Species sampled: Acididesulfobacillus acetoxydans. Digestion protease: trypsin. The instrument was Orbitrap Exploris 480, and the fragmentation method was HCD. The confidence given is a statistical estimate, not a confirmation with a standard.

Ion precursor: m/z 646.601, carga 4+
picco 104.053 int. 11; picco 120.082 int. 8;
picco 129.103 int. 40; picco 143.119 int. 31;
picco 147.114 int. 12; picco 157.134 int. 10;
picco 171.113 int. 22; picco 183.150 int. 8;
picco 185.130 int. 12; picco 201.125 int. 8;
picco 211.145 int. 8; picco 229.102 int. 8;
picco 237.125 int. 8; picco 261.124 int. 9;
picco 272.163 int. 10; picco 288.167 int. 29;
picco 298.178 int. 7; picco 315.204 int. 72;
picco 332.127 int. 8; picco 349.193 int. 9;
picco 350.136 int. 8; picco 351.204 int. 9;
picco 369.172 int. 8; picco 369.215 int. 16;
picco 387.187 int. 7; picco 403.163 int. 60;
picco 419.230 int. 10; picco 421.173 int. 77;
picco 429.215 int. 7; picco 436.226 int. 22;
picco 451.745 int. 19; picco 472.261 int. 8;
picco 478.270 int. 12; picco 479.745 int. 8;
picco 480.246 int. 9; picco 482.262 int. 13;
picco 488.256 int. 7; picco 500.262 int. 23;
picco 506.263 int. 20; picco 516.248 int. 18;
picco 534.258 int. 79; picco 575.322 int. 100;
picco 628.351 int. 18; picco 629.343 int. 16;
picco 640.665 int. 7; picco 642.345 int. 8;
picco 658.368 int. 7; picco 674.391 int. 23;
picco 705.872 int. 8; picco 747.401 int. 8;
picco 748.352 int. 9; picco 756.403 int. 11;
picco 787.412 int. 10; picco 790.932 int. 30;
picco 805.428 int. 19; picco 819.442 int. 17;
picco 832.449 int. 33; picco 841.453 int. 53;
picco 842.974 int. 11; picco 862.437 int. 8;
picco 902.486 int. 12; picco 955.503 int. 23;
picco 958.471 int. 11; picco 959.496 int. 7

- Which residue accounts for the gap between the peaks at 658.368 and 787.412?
  Gap of 129.044 observed, consistent with residue mass 129.043 for glutamate (E).

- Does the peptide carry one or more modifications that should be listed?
  Negative.

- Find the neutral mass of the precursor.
  The value is 2582.375 Da, the product of (m/z − 1.00728) and 4.

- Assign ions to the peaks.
  104.053 = Imm-M | 129.103 = y1-H2O+ | 143.119 = a2+ | 147.114 = y1+ | 171.113 = b2+ | 201.125 = y2-NH3+ | 229.102 = int(PM) | 261.124 = int(PY) | 288.167 = y5++ | 298.178 = y3-NH3+ | 315.204 = y3+ | 332.127 = int(MEA) | 419.230 = b11+++ | 429.215 = int(PYPA) | 451.745 = y8++ | 478.270 = y4+ | 488.256 = int(LDKM) | 575.322 = y5+ | 628.351 = b11++ | 642.345 = parent-NH3++++ | 658.368 = b6+ | 674.391 = y6+ | 787.412 = b7+ | 790.932 = b14++ | 805.428 = y7+ | 832.449 = b15-H2O++ | 841.453 = b15++ | 902.486 = y8+ | 955.503 = b17++

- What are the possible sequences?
  AVLDKMEAQLRPVETPMVPYPAK
Estimated confidence: 0.99

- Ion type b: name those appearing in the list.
  b2, b6, b7, b11, b14, b15 and b17.